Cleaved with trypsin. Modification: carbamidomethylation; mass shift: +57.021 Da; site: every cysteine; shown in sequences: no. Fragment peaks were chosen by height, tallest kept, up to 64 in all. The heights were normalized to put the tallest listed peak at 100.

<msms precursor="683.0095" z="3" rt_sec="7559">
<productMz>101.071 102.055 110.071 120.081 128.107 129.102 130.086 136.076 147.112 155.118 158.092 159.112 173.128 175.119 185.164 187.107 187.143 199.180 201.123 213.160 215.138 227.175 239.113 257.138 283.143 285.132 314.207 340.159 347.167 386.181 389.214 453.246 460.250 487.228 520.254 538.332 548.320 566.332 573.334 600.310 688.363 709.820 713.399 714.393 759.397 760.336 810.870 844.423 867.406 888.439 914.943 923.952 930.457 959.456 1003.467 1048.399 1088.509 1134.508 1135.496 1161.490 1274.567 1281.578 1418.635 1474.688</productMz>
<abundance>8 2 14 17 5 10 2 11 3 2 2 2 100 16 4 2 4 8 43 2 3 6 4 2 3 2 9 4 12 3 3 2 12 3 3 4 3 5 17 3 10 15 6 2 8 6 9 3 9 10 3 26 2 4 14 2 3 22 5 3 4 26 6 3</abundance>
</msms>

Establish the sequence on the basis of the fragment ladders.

The precursor m/z of 683.0095 at charge 3+ translates to a neutral mass of 2046.007 Da.

With water plus a proton (19.018) as the starting point, the y ladder from the C-terminus reads:
y1 175.119: +156.101 = R
y3 347.167: +172.048 = a gap (could be D + G, in either order)
y4 460.250: +113.083 = L/I
y5 573.334: +113.084 = L/I
y6 688.363: +115.029 = D
y7 759.397: +71.034 = A
y8 888.439: +129.042 = E
y9 1003.467: +115.028 = D
y10 1134.508: +131.041 = M
y11 1281.578: +147.070 = F
y12 1418.635: +137.057 = H
From the end of the y ladder to the whole peptide (MH+): 628.38 = unidentified residues

Starting from a proton (1.007), the b series reads from the N-terminus:
b2 201.123: +200.116 = a gap (could be L/I + S, or T + V, in either order)
b3 314.207: +113.084 = L/I
b ion 1474.688: +1160.481 = unidentified residues

From b 314.207, y 1418.635 and the neutral mass: 315.18 = unidentified residues

These singly charged ions give only part of the sequence: [200.116]L[315.18]HFMDEADLL[172.048]R. Each L may be isoleucine.

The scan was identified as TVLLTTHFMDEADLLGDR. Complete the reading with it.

TV weighs 200.116, for the gap of 200.116.
LTT weighs 315.179, for the gap of 315.18.
GD weighs 172.048, for the gap of 172.048.
The peptide's calculated mass is 2046.009 Da.

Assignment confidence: almost certain
Annotated peaks:
y1 175.12
y3 347.17
y4 460.25
y5 573.33
y6 688.36
y7 759.40
y8 888.44
y9 1003.47
y10 1134.51
y11 1281.58
y12 1418.64
y12^2 709.82
y14^2 810.87
y15^2 867.41
y16^2 923.95
b2 201.12
b3 314.21
b13 1474.69
y1-NH3 158.09
y16-H2O^2 914.94
a2 173.13
internal VL-CO 185.16
internal LT-CO 187.14
internal LL-CO 199.18
internal VL 213.16
internal LT 215.14
internal LL 227.18
internal TH 239.11
internal HF-CO 257.14
internal HF 285.13
internal TTH 340.16
internal THF 386.18
internal LTTH 453.25
internal TTHF 487.23
immonium E 102.06
immonium H 110.07
immonium F 120.08